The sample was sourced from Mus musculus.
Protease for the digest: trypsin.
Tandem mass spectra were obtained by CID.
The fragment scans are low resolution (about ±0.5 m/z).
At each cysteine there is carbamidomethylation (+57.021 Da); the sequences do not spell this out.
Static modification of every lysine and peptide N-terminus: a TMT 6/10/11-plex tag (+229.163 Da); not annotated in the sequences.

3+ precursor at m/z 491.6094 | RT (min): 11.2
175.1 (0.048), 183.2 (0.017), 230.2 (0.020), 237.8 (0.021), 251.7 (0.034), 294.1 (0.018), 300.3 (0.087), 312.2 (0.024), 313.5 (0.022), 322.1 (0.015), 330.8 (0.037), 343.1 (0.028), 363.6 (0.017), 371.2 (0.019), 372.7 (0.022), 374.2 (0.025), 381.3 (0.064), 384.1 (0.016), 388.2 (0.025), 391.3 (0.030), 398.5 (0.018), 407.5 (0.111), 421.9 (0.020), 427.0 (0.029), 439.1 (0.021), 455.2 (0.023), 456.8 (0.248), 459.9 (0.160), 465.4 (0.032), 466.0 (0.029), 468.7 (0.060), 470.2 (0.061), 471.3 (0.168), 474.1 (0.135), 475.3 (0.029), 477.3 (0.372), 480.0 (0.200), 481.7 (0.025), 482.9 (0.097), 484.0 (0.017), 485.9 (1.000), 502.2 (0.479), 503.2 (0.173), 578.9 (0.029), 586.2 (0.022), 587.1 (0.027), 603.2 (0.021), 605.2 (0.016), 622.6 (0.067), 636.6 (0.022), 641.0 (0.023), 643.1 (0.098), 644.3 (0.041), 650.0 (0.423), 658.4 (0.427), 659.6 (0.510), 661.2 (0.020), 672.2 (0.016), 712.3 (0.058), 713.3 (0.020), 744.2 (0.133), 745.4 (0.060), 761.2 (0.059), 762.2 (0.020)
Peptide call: SGQPLTGTNGRR, probability 0.99
Modifications: only the fixed ones; Theoretical neutral mass: 1471.8058 Da; Protein: Myotubularin-related protein 9 (Mtmr9, Q9Z2D0); Protein positions: 202-213; Organism: Mus musculus; Measured neutral mass: 1471.806 Da; Order taken from the database: Q3-P4, T8-N9, G10-R11
Fragment annotation: y4 or b3 (502.2), b11++ (650.0), b8-H2O++ or y9-H2O++ (477.3), a3 (474.1), b6++ (407.5), b4++ (300.3), y7++ (381.3), y7 (761.2), b5 (712.3), y1 (175.1), y11++ (578.9), y3 (388.2), b2 (374.2), y5 (603.2), y7 13C (762.2), b5 13C (713.3)